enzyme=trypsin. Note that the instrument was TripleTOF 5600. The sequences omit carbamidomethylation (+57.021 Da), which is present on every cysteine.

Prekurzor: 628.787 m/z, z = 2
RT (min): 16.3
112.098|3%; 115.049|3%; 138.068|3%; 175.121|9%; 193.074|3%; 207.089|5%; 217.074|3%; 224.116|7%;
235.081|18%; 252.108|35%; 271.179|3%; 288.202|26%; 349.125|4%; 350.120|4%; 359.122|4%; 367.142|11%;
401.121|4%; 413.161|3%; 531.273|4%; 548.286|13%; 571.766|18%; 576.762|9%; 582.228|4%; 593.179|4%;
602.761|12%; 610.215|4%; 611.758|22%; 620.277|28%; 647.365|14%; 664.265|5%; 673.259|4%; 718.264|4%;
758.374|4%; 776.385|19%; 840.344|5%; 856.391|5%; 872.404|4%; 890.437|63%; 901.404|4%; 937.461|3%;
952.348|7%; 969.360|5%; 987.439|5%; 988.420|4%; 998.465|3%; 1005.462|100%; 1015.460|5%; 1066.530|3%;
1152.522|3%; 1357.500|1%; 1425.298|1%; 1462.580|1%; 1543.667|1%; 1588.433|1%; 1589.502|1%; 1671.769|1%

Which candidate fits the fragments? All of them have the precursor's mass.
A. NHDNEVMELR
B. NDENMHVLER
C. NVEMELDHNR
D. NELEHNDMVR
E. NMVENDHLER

A: NHDNEVMELR. b and y ions with a match: 13 for A, 4 for B, 2 for C, 2 for D and 3 for E.

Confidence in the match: 99%
Peak annotations: y1 (175.12); a2 (224.12); b2-NH3 (235.08); b2 (252.11); y2-NH3 (271.18); y2 (288.20); b3-H2O (349.13); b3 (367.14); y4 (548.29); y9++ (571.77); a5 (582.23); b5 (610.22); p-NH3++ (620.28); y5 (647.37); y6-H2O (758.37); y6 (776.39); b7 (840.34); y7 (890.44); b8-NH3 (952.35); b8 (969.36); y8-H2O (987.44); y8 (1005.46)